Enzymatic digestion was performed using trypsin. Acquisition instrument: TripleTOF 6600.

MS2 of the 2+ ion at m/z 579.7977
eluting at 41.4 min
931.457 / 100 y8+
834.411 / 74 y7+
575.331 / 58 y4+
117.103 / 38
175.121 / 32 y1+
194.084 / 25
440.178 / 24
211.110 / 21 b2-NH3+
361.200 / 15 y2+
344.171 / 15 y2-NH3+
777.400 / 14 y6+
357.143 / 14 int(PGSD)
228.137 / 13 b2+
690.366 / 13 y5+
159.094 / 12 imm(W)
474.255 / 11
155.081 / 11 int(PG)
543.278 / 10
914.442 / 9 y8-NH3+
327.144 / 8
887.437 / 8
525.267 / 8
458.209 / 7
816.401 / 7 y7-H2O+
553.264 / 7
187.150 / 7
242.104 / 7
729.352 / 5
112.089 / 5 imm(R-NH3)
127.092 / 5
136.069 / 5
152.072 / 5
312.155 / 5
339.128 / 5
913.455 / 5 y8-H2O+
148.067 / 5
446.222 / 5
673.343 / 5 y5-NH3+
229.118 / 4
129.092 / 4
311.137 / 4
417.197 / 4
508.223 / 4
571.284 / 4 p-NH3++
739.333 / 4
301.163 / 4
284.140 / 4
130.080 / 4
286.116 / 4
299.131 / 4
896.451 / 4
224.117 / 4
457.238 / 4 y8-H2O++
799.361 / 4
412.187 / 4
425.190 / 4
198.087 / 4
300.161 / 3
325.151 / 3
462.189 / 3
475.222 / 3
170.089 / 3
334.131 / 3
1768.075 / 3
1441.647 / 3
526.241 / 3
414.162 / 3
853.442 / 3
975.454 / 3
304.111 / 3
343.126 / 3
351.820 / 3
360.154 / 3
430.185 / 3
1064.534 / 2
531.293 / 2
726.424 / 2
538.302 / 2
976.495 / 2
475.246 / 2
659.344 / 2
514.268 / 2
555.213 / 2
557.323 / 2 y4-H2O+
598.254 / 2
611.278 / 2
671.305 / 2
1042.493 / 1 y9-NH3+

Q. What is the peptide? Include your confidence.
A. VQPGSDTLWR (confidence 99%)

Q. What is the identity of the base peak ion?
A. The peak at m/z 931.457 comes from y8+, that is, the last 8 residues (PGSDTLWR), charge 1+.